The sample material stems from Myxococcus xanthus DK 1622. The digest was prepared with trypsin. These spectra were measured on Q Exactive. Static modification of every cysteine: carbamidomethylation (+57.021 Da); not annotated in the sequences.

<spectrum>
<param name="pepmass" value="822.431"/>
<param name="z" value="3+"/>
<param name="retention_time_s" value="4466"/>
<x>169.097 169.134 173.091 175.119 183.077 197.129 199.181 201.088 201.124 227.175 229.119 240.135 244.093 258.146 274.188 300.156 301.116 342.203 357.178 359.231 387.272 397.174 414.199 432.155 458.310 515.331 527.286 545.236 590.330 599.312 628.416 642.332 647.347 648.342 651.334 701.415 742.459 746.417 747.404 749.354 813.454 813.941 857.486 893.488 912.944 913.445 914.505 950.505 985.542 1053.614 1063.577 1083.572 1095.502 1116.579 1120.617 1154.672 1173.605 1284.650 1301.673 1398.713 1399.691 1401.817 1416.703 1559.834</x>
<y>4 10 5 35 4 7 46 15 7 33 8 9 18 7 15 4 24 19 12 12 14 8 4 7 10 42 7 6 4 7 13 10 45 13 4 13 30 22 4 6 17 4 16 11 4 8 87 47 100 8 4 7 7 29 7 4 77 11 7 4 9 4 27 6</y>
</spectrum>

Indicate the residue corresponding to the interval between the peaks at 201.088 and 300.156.
Delta = 99.068; match: valine (V) (residue mass 99.068).

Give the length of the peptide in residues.
25 residues long.

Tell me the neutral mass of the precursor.
The value is 2464.271 Da, the product of (m/z − 1.00728) and 3.

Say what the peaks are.
| m/z | ion |
|---|---|
| 173.091 | a2+ |
| 175.119 | y1+ |
| 183.077 | b2-H2O+ |
| 201.088 | b2+ |
| 240.135 | SAV-H2O internal |
| 258.146 | SAV internal |
| 300.156 | b3+ |
| 357.178 | AVDA internal |
| 397.174 | b4-H2O+ |
| 414.199 | DVQA internal |
| 590.330 | y6+ |
| 599.312 | b6+ |
| 647.347 | y7+ |
| 746.417 | y8+ |
| 893.488 | y9+ |
| 950.505 | y10+ |
| 1083.572 | y22++ |
| 1120.617 | y12+ |
| 1398.713 | b14-H2O+ |
| 1399.691 | b14-NH3+ |
| 1416.703 | b14+ |
| 1559.834 | y16+ |

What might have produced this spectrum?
{"EAVDALVAHPDVQAVGFVGSSAVAR": 0.99}
Likely also present: LLDQGMAGDNIGALVR (2+, m/z 821.93): b2+ 227.175, y2+ 274.188, b3+ 342.203, y3+ 387.272, y4+ 458.310, y5+ 515.331, b5+ 527.286, y6+ 628.416, y7+ 742.459, y8+ 857.486, y9+ 914.505, y10+ 985.542, y11+ 1116.579, y12+ 1173.605, y13+ 1301.673